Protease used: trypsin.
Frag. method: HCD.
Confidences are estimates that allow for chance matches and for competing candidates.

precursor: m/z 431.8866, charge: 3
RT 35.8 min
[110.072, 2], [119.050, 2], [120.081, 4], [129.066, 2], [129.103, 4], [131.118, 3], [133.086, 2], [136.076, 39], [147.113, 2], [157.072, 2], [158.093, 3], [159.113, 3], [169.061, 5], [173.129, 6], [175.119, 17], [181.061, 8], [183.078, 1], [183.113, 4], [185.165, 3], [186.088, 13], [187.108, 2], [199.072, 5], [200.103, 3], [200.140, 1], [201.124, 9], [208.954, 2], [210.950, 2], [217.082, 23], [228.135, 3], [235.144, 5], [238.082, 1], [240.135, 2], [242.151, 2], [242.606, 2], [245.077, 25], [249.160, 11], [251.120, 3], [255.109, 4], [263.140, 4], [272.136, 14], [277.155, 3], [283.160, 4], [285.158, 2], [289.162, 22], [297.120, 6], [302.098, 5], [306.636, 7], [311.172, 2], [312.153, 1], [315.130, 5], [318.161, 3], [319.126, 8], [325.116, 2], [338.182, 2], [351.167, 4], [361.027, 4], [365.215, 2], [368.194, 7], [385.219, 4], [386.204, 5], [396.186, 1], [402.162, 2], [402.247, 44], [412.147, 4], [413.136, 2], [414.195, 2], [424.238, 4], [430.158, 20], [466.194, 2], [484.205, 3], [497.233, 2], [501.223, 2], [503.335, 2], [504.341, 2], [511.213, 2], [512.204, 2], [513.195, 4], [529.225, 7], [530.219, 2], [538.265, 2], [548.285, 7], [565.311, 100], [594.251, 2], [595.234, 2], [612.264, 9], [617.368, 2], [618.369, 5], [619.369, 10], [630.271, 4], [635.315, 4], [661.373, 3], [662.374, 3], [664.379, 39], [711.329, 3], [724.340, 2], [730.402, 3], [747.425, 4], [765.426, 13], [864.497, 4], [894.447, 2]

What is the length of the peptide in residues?
11 residues long.

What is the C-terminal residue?
That is arginine (R).

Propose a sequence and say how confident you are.
DEGQVTVYINR [99%]

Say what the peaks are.
y1 175.119
y2 289.162
y3 402.247
y4 565.311
y4(2+) 283.160
y5 664.379
y6 765.426
y7 864.497
b2 245.077
b3 302.098
b4 430.158
b5 529.225
b6 630.271
y1-NH3 158.093
y2-NH3 272.136
y3-NH3 385.219
y4-NH3 548.285
y7-NH3(2+) 424.238
b4-H2O 412.147
b5-H2O 511.213
b5-NH3 512.204
b6-H2O 612.264
b7-H2O 711.329
a2 217.082
a4 402.162
int. VT-CO 173.129
int. VT-H2O 183.113
int. GQ 186.088
int. QV-CO 200.140
int. VT 201.124
int. QV 228.135
int. VY-CO 235.144
int. YI-CO 249.160
int. VY 263.140
int. YI 277.155
int. GQV 285.158
int. EGQ-H2O 297.120
int. EGQ 315.130
int. GQVT 386.204
Imm-Y 136.076

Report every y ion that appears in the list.
y1, y2, y3, y4, y5, y6 and y7.

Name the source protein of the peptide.
Integrin alpha-9 (ITGA9, Q13797), residues 333 to 343.

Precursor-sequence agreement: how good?
Theory gives m/z 431.8860; the error is then +1.5 ppm.

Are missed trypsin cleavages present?
No, none.